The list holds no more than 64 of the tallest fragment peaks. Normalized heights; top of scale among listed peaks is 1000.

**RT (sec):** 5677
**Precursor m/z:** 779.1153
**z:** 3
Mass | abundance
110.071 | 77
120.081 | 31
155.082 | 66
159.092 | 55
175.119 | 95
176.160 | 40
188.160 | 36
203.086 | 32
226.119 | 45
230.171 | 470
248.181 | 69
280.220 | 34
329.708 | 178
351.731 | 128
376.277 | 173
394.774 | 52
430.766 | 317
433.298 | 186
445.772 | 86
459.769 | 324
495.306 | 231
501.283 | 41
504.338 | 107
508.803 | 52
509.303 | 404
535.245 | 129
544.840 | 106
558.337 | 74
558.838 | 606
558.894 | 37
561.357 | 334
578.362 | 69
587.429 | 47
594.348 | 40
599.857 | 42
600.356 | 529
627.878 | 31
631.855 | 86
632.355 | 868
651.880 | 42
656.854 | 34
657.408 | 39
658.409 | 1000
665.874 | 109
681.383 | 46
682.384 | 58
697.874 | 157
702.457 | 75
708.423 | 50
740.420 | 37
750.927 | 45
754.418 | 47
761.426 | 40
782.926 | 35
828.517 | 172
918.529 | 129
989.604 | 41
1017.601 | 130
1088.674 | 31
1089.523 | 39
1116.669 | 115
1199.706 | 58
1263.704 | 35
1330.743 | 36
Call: [+229.1629]-K[+229.1629]DCEVVMMIGLPGAGK[+229.1629]
P(correct): 90%
From protein: Heterogeneous nuclear ribonucleoprotein U (HNRNPU, Q00839) | Protein positions: 495-510 | Organism: Homo sapiens | Precursor neutral mass: 2334.324 Da
Peak identities:
658.409,y5
632.355,b7++
230.171,cleaved tag
561.357,y4
433.298,y2
329.708,y5++
376.277,y1
828.517,y7
697.874,b8++
351.731,b2++
504.338,y3
702.457,b2
155.082,int PG
754.418,b9++
587.429,b1
226.119,int PGA
651.880,y11++
782.926,b10++
1263.704,b7

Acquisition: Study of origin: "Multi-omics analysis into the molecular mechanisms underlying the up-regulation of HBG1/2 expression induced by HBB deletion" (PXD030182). The sample was obtained from Homo sapiens. Recorded for this sample: strain: HUDEP2; material: cells; mixed conditions: wild type and HBB knockout. Protein digestion was performed with trypsin. Acquisition details: instrument LTQ Orbitrap, fragmentation HCD.